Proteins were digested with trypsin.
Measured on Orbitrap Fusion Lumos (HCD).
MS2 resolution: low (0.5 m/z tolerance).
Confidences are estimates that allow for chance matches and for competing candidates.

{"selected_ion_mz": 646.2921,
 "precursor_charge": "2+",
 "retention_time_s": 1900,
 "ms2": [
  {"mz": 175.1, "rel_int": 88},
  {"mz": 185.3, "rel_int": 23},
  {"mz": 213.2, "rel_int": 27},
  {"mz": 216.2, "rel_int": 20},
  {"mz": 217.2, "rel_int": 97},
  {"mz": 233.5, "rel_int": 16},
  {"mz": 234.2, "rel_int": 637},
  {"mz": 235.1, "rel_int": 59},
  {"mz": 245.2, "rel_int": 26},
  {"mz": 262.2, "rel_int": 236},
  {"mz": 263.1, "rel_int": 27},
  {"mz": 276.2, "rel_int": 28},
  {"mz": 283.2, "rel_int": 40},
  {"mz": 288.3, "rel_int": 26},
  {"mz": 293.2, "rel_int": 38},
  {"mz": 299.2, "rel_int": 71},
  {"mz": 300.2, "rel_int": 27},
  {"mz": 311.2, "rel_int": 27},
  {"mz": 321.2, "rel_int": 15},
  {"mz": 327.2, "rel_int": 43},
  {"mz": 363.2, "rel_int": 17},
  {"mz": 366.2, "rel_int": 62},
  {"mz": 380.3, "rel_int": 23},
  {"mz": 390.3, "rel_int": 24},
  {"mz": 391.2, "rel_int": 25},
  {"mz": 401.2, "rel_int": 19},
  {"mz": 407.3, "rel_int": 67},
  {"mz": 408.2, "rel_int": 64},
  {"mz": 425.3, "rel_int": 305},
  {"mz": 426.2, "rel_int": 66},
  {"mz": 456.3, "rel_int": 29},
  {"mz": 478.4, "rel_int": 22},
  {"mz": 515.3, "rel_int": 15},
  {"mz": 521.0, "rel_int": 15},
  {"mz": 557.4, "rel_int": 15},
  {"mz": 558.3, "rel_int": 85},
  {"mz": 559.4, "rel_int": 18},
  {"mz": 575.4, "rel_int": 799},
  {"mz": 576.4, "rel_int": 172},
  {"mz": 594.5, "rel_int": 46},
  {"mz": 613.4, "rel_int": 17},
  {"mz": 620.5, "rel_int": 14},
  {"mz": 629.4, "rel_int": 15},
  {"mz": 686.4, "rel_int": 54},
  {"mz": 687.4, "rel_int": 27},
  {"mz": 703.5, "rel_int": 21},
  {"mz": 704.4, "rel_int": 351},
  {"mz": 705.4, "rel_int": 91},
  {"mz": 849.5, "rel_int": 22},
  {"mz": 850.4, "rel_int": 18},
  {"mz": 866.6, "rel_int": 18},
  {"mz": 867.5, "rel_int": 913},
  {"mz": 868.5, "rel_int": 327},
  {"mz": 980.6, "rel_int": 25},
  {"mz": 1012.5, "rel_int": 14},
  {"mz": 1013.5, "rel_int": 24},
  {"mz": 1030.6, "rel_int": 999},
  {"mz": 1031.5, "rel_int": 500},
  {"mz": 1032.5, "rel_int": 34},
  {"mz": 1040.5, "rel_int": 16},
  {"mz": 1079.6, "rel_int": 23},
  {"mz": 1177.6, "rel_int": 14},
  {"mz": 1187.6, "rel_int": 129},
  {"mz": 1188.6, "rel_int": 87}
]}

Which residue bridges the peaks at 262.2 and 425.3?
The two peaks differ by 163.1; this matches tyrosine (Y), residue mass 163.1.

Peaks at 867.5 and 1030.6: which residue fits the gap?
The difference is 163.1, which corresponds to tyrosine (Y), residue mass 163.1.

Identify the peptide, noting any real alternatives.
NFYYEPAMTR
Est. probability: 99%

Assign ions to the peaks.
{"175.1": "y1", "234.2": "a2", "245.2": "b2-NH3", "262.2": "b2", "276.2": "y2", "288.3": "y5++", "390.3": "y3-NH3", "425.3": "b3", "426.2": "b3 isotope", "478.4": "y4", "557.4": "y5-H2O", "558.3": "y5-NH3", "559.4": "y5-NH3 isotope", "575.4": "y5", "576.4": "y5 isotope", "686.4": "y6-H2O", "704.4": "y6", "705.4": "y6 isotope", "849.5": "y7-H2O", "867.5": "y7", "868.5": "y7 isotope", "1013.5": "y8-NH3", "1030.6": "y8", "1031.5": "y8 isotope"}

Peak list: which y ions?
y1, y2, y4, y5, y6, y7 and y8.

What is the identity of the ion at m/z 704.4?
Ion y6 is the peak at m/z 704.4: the last 6 residues (EPAMTR), charge 1+.